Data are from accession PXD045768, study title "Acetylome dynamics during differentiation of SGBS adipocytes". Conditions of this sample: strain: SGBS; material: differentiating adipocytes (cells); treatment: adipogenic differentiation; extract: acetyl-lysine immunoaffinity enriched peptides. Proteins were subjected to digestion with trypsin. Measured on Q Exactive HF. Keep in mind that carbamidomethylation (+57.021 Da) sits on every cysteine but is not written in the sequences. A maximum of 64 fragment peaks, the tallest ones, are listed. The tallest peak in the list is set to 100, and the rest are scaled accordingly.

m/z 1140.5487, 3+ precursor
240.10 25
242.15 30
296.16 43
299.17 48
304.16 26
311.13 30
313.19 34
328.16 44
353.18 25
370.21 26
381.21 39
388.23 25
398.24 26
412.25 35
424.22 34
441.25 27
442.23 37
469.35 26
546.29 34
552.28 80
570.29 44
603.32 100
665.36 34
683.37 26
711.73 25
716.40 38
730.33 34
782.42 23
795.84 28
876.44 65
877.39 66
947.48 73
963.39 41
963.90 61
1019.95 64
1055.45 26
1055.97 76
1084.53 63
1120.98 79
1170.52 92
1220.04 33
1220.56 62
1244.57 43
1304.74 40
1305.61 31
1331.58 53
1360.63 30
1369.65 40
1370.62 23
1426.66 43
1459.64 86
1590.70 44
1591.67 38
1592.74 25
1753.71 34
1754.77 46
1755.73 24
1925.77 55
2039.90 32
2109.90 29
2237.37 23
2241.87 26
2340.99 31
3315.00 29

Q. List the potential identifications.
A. {"ELAQQIQK[Acetyl]VVMALGDYMGASCHACIGGTNVR": 0.99}

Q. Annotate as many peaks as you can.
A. 603.32 = y6, 1170.52 = y22++, 1459.64 = y14, 552.28 = b5-H2O, 1120.98 = y21++, 947.48 = y9, 877.39 = y16++, 876.44 = y8, 1019.95 = y19++, 1084.53 = y10, 1925.77 = y18, 1331.58 = y12, 299.17 = int. QK[Acetyl], 1590.70 = y15, 570.29 = b5, 328.16 = int. AQQ, 1244.57 = y11, 296.16 = b3-H2O, 963.39 = y18++, 716.40 = y7, 442.23 = b4, 412.25 = int. IQK[Acetyl], 665.36 = b6-H2O, 424.22 = b4-H2O, 313.19 = int. LAQ, 546.29 = y5, 730.33 = y14++, 1220.04 = y23++, 242.15 = int. QI, 1360.63 = y25-NH3++, 2109.90 = y20, 795.84 = y15++, 441.25 = int. LAQQ, 683.37 = b6, 1055.45 = y20++, 370.21 = int. QQI, 398.24 = int. QK[Acetyl]V, 388.23 = y3

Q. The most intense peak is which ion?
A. m/z 603.32 represents y6, namely the last 6 residues (GGTNVR), charge 1+.

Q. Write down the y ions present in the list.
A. y3, y5, y6, y7, y8, y9, y10, y11, y12, y14, y15, y16, y18, y19, y20, y21, y22 and y23.

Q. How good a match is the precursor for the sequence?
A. The calculated value is m/z 1140.5491, and the resulting error is -0.3 ppm.

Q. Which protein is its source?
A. Eukaryotic initiation factor 4A-I (EIF4A1, P60842), residues 111 to 141.